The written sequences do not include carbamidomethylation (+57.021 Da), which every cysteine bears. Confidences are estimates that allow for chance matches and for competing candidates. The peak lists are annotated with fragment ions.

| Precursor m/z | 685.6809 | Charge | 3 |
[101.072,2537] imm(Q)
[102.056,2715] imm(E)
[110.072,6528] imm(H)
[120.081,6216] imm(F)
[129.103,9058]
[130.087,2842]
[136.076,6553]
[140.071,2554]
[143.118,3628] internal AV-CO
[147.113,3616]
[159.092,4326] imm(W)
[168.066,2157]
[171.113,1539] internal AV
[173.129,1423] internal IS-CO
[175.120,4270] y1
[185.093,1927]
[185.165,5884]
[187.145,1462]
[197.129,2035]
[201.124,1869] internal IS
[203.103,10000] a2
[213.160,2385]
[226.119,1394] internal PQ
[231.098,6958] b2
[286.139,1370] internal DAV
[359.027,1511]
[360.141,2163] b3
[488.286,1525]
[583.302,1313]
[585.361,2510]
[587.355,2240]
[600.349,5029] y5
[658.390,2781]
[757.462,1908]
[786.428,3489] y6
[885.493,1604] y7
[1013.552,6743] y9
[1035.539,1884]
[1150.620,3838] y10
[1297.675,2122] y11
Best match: TEEIDAVFHGAVWPQISR
Reliability: very high
Modifications: none; Precursor mass error: -0.6 ppm; Intensity explained: 59%; Source protein: Small subunit processome component 20 homolog (UTP20, O75691); Residues: 1173-1190; Organism: Homo sapiens; Precursor neutral mass: 2054.021 Da; Stretches of unproven order: T1-E2, I4-V7, G10-A11, P14-S17

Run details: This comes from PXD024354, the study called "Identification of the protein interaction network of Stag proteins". The sample was taken from Homo sapiens. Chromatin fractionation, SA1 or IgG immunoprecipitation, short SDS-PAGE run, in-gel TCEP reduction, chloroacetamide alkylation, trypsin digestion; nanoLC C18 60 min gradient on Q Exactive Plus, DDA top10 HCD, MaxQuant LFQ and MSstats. Recorded for this sample: strain: HCT116 RAD21-mAID-mClover OsTIR1; material: chromatin-bound protein immunoprecipitate. Proteolytic enzyme: trypsin. Multiply charged fragments may be listed at their singly charged m/z, since the data were charge-deconvoluted.